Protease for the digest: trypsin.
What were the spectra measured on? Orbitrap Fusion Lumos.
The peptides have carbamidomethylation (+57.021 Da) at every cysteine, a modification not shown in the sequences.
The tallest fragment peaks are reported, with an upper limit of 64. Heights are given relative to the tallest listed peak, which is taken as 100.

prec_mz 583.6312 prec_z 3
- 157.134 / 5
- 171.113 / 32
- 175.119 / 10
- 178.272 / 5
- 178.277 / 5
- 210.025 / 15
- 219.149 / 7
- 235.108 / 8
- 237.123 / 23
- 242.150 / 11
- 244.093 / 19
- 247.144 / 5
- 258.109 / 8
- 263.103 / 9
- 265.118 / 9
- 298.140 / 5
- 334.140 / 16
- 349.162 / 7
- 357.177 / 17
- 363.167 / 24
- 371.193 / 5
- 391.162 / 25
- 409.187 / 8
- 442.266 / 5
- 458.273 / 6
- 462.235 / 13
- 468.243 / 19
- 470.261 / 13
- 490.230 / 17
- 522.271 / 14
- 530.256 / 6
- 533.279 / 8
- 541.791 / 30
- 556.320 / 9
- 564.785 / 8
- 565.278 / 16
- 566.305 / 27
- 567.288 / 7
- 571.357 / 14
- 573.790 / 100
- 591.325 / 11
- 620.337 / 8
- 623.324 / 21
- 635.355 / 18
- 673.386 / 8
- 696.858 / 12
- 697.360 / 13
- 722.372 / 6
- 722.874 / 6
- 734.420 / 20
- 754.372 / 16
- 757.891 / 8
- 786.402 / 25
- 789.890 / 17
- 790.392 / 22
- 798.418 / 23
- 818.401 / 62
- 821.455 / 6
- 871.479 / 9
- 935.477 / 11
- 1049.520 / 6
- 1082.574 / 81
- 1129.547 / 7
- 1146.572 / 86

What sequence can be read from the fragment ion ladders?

The 3+ precursor ion, m/z 583.6312, has neutral mass 1747.872 Da.

Reading the y ions from the C-terminus, with water plus a proton (19.018) as the start:
y1 175.119: +156.101 = R
y3 409.187: +234.068 = a gap consistent with M(+15.99) + S
y4 522.271: +113.084 = L/I
y5 635.355: +113.084 = L/I
y6 798.418: +163.063 = Y
y7 935.477: +137.059 = H
y8 1049.520: +114.043 = N
y9 1146.572: +97.052 = P
Mass difference, last y ion to MH+: 602.31 = a stretch of undetermined residues

b fragments, read from the N-terminus, starting with one proton (1.007):
b2 171.113: +170.106 = a gap consistent with A + V, or G + L/I
b3 242.150: +71.037 = A
b4 357.177: +115.027 = D

The complement of y 1146.572 lies 246.14 from b 357.177: a gap consistent with F + V

Combined: <170.106>AD<246.14>PNHYLL<234.068>R. These steps give only the mass of each gap. Each L may be isoleucine.

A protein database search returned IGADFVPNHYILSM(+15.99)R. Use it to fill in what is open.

170.106 = IG (calculated 170.106)
246.14 = FV (calculated 246.137)
234.068 = SM(+15.99) (calculated 234.067)
Calculated mass 1747.872 Da; observed 1747.872 Da.

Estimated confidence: almost certain, 99%
Peaks accounted for: 171.11 is b(2), 175.12 is y(1), 219.15 is int. FV-CO, 235.11 is int. DF-CO, 242.15 is b(3), 244.09 is int. GAD, 247.14 is int. FV, 263.10 is int. DF, 334.14 is int. ADF, 349.16 is int. PNH, 357.18 is b(4), 391.16 is int. GADF, 409.19 is y(3), 458.27 is y(4)-CH4SO, 468.24 is y(7)^2+, 522.27 is y(4), 541.79 is y(9)-CH4SO^2+, 564.79 is y(9)-H2O^2+, 565.28 is y(9)-NH3^2+, 571.36 is y(5)-CH4SO, 573.79 is y(9)^2+, 591.33 is y(10)-CH4SO^2+, 623.32 is y(10)^2+, 635.36 is y(5), 696.86 is y(11)^2+, 697.36 is y(11)^2+ isotope, 722.37 is y(12)-CH4SO^2+, 722.87 is y(12)-CH4SO^2+ isotope, 734.42 is y(6)-CH4SO, 754.37 is y(12)^2+, 757.89 is y(13)-CH4SO^2+, 786.40 is y(14)-CH4SO^2+, 789.89 is y(13)^2+, 790.39 is y(13)^2+ isotope, 798.42 is y(6), 818.40 is y(14)^2+, 871.48 is y(7)-CH4SO, 935.48 is y(7), 1049.52 is y(8), 1082.57 is y(9)-CH4SO, 1129.55 is y(9)-NH3, 1146.57 is y(9)